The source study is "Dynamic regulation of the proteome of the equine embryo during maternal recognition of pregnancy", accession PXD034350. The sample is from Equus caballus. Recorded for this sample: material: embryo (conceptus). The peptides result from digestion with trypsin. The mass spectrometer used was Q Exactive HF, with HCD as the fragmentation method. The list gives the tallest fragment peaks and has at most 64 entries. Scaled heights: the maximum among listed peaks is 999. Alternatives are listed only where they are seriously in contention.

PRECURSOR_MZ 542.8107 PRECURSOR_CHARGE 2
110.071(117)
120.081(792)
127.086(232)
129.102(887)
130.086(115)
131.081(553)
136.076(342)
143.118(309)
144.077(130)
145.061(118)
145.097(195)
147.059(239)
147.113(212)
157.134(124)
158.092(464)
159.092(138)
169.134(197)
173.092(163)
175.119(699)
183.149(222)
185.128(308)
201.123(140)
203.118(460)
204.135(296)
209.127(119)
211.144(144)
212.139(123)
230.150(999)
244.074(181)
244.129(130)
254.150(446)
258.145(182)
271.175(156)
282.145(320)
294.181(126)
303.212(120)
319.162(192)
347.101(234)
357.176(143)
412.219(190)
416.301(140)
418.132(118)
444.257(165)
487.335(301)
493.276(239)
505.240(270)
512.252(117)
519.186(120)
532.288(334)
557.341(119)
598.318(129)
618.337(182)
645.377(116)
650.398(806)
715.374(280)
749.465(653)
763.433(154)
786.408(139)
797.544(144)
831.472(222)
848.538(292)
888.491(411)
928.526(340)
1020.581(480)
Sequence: (cam)-VPSVLPPYR
Certainty: low, 45%
What each peak is: 175.12 y1+; 532.29 y4+; 645.38 y5+; 831.47 y7+; 928.53 y8+; 254.15 b2+; 158.09 y1-NH3+; 129.10 a1+; 136.08 imm Y